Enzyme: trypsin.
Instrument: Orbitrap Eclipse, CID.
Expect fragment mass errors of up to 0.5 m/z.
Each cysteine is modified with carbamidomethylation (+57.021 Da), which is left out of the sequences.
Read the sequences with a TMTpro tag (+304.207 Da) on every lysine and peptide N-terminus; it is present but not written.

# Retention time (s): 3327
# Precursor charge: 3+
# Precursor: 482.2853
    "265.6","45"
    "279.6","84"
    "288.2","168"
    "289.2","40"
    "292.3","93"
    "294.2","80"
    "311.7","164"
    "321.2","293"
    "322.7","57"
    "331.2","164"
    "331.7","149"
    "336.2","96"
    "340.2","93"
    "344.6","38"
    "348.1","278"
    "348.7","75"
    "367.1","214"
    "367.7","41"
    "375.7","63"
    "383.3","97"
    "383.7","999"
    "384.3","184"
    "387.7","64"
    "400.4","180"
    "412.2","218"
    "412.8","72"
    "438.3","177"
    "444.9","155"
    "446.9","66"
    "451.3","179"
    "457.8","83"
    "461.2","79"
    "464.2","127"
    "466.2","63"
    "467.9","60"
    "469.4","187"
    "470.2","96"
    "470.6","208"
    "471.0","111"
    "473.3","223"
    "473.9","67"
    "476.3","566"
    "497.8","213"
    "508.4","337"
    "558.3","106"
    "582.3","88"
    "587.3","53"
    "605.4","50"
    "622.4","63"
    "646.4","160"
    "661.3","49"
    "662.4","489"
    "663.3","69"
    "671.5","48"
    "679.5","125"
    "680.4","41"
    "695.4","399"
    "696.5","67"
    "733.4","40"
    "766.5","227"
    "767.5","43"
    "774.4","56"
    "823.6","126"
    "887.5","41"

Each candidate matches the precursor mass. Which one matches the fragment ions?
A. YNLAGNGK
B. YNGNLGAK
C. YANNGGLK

Final answer: A, YNLAGNGK. Matched b and y ions per candidate: 12 for A, 3 for B and 4 for C.

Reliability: 99%
What each peak is:
* 340.2 = y4++
* 375.7 = y5++
* 383.7 = b4++
* 412.2 = b5++
* 451.3 = y1
* 469.4 = b6++
* 476.3 = p-H2O+++
* 497.8 = b7++
* 508.4 = y2
* 582.3 = b2
* 605.4 = y3-NH3
* 622.4 = y3
* 679.5 = y4
* 680.4 = y4 iso1
* 695.4 = b3
* 696.5 = b3 iso1
* 766.5 = b4
* 767.5 = b4 iso1
* 823.6 = b5